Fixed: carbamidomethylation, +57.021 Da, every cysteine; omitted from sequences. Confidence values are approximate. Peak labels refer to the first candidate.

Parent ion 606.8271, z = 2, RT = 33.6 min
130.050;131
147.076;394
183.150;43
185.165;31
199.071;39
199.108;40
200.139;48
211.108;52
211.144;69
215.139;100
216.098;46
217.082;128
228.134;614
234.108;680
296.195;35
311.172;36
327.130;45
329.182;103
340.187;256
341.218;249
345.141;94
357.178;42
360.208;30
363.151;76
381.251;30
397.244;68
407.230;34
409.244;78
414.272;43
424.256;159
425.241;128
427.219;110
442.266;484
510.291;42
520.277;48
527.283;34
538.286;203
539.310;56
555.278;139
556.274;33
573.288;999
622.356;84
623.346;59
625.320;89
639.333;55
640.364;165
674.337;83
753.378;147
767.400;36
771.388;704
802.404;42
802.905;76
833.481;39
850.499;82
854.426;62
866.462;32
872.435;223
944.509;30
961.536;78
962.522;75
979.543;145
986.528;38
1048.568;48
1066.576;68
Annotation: [(147.08, "y1 +Q"), (234.11, "y2 +S"), (363.15, "y3 +E"), (573.29, "y5 +PL"), (674.34, "y6 +T"), (771.39, "y7 +P"), (872.44, "y8 +T"), (228.13, "b2 +LN"), (341.22, "b3 +I"), (442.27, "b4 +T"), (640.36, "b6 +PT"), (850.50, "b8 +PL"), (979.54, "b9 +E"), (1066.58, "b10 +S"), (130.05, "y1-NH3"), (216.10, "y2-H2O"), (217.08, "y2-NH3"), (345.14, "y3-H2O"), (555.28, "y5-H2O"), (753.38, "y7-H2O"), (854.43, "y8-H2O"), (211.11, "b2-NH3"), (424.26, "b4-H2O"), (425.24, "b4-NH3"), (622.36, "b6-H2O"), (833.48, "b8-NH3"), (961.54, "b9-H2O"), (962.52, "b9-NH3"), (1048.57, "b10-H2O"), (200.14, "a2"), (414.27, "a4"), (183.15, "int PL-CO"), (199.11, "int TP"), (211.14, "int PL"), (215.14, "int IT"), (311.17, "int NIT-H2O"), (329.18, "int NIT"), (340.19, "int PLE"), (409.24, "int PTPL"), (427.22, "int PLES"), (538.29, "int PTPLE"), (625.32, "int PTPLES")]
Top hit: LNITPTPLESQ (prob. 0.99)
Modifications: none | Elemental formula: C53H89N13O19 | Calculated monoisotopic mass: 1211.6398 Da | Precursor error: -0.1 ppm | Matched intensity: 89% | Cleavages seen: 8 of 10 | Peptide ends: one end was not made by the enzyme | Stretches of unproven order: L1-N2, P7-L8

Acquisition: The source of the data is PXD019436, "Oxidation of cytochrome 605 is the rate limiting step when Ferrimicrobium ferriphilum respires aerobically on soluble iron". Sample species: Ferrimicrobium acidiphilum DSM 19497. Recorded for this sample: strain: DSM 19497; material: cells. The protein sample was treated with trypsin for digestion. Tandem mass spectra were obtained on Orbitrap Fusion by means of HCD fragmentation.